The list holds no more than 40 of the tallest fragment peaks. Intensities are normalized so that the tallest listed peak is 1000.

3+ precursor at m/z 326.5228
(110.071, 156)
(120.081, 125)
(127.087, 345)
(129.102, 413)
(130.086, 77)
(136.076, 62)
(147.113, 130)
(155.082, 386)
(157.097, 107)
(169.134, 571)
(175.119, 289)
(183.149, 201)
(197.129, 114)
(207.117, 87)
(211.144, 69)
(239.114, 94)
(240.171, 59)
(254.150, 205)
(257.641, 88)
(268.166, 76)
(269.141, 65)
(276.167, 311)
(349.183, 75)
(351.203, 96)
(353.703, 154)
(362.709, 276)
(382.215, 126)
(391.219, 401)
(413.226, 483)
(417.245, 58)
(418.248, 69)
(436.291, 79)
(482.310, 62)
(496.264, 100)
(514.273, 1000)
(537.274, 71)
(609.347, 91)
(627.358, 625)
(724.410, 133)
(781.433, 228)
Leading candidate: PVGPLTHTR
Probability correct: 0.99
Modified residues: none
Formula: C43H72N14O12
Calculated monoisotopic mass: 976.5454 Da
Cleavages seen: 7 of 8
Protein match: SH3 domain-containing kinase-binding protein 1 (SH3KBP1, Q96B97)
Position in protein: 425-433
Protein's organism: Homo sapiens
Observed mass: 976.547 Da
Fragment matches:
  175.119 y1
  276.167 y2
  413.226 y3
  207.117 y3^2
  514.273 y4
  257.641 y4^2
  627.358 y5
  724.410 y6
  362.709 y6^2
  781.433 y7
  391.219 y7^2
  197.129 b2
  254.150 b3
  351.203 b4
  496.264 y4-18
  609.347 y5-18
  353.703 y6-18^2
  382.215 y7-18^2
  169.134 a2
  127.087 internal GP-28
  129.102 internal VG-28
  155.082 internal GP
  157.097 internal VG
  183.149 internal PL-28
  211.144 internal PL
  239.114 internal TH
  268.166 internal GPL
  110.071 immonium H

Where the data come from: Origin (species): Homo sapiens. Sample conditions: clinical group: histologically normal; time: adult; material: natural killer cells; extract: SDS-PAGE gel protein fractionation; method: gel fractionation, LTQ Orbitrap Elite; fraction: 10. The enzyme used for digestion was trypsin. Fragmentation technique: HCD.